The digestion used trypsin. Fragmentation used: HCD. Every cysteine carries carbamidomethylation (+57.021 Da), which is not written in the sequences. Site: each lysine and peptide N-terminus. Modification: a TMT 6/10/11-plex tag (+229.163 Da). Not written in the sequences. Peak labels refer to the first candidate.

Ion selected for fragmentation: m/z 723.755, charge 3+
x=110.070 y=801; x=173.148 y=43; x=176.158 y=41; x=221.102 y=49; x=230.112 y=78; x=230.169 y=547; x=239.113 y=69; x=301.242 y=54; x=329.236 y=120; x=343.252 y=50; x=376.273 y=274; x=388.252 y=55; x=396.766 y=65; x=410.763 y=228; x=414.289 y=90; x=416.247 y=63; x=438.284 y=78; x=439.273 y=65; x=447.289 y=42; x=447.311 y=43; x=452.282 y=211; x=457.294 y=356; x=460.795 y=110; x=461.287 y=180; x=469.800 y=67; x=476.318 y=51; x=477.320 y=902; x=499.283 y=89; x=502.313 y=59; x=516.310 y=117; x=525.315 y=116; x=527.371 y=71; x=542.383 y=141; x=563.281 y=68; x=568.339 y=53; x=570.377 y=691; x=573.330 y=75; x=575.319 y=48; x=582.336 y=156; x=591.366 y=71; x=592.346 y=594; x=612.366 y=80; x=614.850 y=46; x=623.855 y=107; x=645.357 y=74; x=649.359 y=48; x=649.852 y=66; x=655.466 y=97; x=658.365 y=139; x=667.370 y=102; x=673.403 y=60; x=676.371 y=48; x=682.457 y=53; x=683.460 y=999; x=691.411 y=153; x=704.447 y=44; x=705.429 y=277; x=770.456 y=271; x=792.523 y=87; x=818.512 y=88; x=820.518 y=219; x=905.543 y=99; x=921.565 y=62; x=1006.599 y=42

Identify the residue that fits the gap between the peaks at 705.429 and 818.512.
Gap 113.083: leucine or isoleucine (L/I), residue mass 113.084.

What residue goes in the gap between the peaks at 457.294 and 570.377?
The observed gap, 113.083, agrees with the residue mass of leucine or isoleucine (L/I), 113.084.

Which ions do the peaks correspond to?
{"376.27": "y1 +K", "477.32": "y2 +T", "592.35": "y3 +N(+0.98)", "705.43": "y4 +I", "818.51": "y5 +L", "905.54": "y6 +S", "1006.60": "y7 +T", "329.24": "b1 +V", "457.29": "b2 +Q", "570.38": "b3 +L", "683.46": "b4 +L", "820.52": "b5 +H", "410.76": "b5²⁺", "921.57": "b6 +T", "461.29": "b6²⁺", "525.32": "b7²⁺ +Q", "582.34": "b8²⁺ +N", "676.37": "b10²⁺ +TS", "575.32": "y3-NH3", "452.28": "b6-H2O²⁺", "516.31": "b7-H2O²⁺", "573.33": "b8-H2O²⁺", "623.86": "b9-H2O²⁺", "667.37": "b10-H2O²⁺", "301.24": "a1", "542.38": "a3", "655.47": "a4", "792.52": "a5", "221.10": "internal HT-H2O", "230.11": "internal TQ", "239.11": "internal HT", "110.07": "immonium H", "230.17": "cleaved tag"}

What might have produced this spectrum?
VQLLHTQNTSLIN(+0.98)TK, probability 99%

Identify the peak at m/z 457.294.
That's b2 at m/z 457.294, in other words the first 2 residues (VQ), charge 1+.